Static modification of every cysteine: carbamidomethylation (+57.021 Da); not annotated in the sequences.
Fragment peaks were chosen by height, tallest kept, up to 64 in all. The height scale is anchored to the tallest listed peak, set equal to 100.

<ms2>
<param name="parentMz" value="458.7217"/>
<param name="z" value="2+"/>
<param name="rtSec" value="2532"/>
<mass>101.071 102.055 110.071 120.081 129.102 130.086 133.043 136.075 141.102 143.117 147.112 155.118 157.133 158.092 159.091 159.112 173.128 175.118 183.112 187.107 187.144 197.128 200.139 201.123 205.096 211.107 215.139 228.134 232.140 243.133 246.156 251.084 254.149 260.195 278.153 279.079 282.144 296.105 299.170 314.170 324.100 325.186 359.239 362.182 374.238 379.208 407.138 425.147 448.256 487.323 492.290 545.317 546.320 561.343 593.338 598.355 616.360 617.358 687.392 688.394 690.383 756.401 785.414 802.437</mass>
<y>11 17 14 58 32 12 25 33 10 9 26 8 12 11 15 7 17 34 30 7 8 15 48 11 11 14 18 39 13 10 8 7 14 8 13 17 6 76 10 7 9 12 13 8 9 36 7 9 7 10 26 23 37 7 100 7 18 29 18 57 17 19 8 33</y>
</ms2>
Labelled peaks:
593.338	y5
296.105	a2
120.081	Imm-F
379.208	y3
175.118	y1
136.075	Imm-Y
492.290	y4
133.043	a1
756.401	y6
232.140	y2
158.092	y1-NH3
425.147	b3
324.100	b2
362.182	y3-NH3
407.138	b3-H2O
Best hit: CYTLFGR
Conf.: 99%
Modifications: only the fixed ones
Molecular formula: C41H61N11O11S
Calculated mass: 915.4273 Da
Error: +1.7 ppm
Explained intensity: 37%
Cleavages seen: 6 of 6
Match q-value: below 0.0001
Neutral mass: 915.429 Da
Order not shown by the fragments: none

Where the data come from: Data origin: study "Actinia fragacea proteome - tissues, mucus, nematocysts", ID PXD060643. This sample is of Actinia fragacea origin. Recorded for this sample: material: nematocysts; extract: SDT buffer protein extract, trypsin digest. The peptides come from proteins digested with trypsin. Which instrument? Q Exactive HF.